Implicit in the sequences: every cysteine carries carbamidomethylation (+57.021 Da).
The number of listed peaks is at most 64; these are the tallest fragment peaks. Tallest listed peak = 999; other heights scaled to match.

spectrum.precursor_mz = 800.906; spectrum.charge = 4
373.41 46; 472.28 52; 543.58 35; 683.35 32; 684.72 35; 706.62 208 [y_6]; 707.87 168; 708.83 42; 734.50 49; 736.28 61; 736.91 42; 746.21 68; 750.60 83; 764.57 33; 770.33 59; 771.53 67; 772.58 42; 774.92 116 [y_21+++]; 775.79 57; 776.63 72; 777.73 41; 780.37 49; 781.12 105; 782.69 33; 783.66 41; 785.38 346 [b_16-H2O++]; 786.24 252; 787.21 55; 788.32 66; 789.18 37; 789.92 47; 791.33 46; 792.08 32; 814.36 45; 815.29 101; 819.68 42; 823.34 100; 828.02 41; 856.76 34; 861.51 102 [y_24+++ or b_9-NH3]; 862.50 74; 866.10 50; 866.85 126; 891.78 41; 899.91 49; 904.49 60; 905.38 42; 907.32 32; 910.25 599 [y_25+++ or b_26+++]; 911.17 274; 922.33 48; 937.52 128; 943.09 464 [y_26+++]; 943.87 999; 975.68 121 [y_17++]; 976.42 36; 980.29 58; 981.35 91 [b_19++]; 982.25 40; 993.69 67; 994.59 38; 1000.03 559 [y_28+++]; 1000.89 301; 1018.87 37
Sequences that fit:
1. TTGIVM(ox)DSGDGVTHTVPIYEGYALPHAILR as its M+1 isotope | fair
Observed mass: 3199.595 Da (M+1 peak)

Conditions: Species sampled: Mus musculus. Sample conditions: run type: fraction series; material: brain; extract: whole proteome, in-gel tryptic digest; fraction: 9. Peptides were generated by digestion with trypsin. Note that the data were acquired on LTQ Orbitrap with CID fragmentation. Fragment masses are of low resolution, good to about 0.5 m/z.